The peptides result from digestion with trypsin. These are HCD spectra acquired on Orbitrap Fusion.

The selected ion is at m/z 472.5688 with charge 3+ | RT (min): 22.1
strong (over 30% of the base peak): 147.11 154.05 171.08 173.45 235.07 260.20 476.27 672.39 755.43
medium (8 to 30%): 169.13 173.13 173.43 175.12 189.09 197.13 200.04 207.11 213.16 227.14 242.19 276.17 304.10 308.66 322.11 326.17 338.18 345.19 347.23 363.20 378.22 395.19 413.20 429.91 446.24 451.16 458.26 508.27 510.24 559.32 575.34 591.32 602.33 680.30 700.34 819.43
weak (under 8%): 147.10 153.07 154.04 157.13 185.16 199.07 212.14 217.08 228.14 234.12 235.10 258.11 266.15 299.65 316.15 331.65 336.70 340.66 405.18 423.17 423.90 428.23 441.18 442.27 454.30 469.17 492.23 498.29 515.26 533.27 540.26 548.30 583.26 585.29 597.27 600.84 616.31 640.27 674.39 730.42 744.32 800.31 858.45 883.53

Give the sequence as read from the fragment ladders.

The precursor ion at m/z 472.5688 carries charge 3+, so its neutral mass is 1414.685 Da.

Start at 19.018 (water plus a proton) and follow the y series from the C-terminus:
y1 147.11: +128.09 = K
y2 260.20: +113.09 = L/I
y3 347.23: +87.03 = S
y4 476.27: +129.04 = E
y5 575.34: +99.07 = V
y6 672.39: +97.05 = P
y7 819.43: +147.04 = M(+15.99)
MH+ - last y ion: 596.26 = residues left unassigned

b-ion series, N-terminus onward, starting at 1.007 (a proton):
b2 235.07: +234.06 = a gap that may be C + M, or M(+15.99) + S (this step gives no order)
b3 322.11: +87.04 = S
b4 469.17: +147.06 = F
b5 597.27: +128.10 = K

What the steps support is [234.06]SFKM[Oxidation]PVESLK; they leave the rest open. Leu and Ile weigh the same, so both are written L.

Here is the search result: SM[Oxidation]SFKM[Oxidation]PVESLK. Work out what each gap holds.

Gap 234.06 -> SM[Oxidation] (234.067)
The whole peptide comes to 1414.684 Da, against 1414.685 measured.

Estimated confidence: almost certain
Labelled peaks: 672.39 [y6]; 147.11 [y1]; 476.27 [y4]; 260.20 [y2]; 235.07 [b2]; 755.43 [y7-CH4SO]; 171.08 [b2-CH4SO]; 347.23 [y3]; 458.26 [y4-H2O]; 559.32 [y10-CH4SO++]; 413.20 [internal PVES]; 575.34 [y5]; 510.24 [internal M[Oxidation]SFK]; 326.17 [internal PVE]; 451.16 [b4-H2O]; 819.43 [y7]; 345.19 [internal SFK-H2O]; 363.20 [internal SFK]; 304.10 [b3-H2O]; 591.32 [y10++]; 242.19 [y2-H2O]; 322.11 [b3]; 258.11 [b3-CH4SO]; 597.27 [b5]; 883.53 [y8-CH4SO]; 469.17 [b4]; 336.70 [y6++]; 533.27 [b5-CH4SO]; 441.18 [a4]; 405.18 [b4-CH4SO]; 316.15 [internal VES]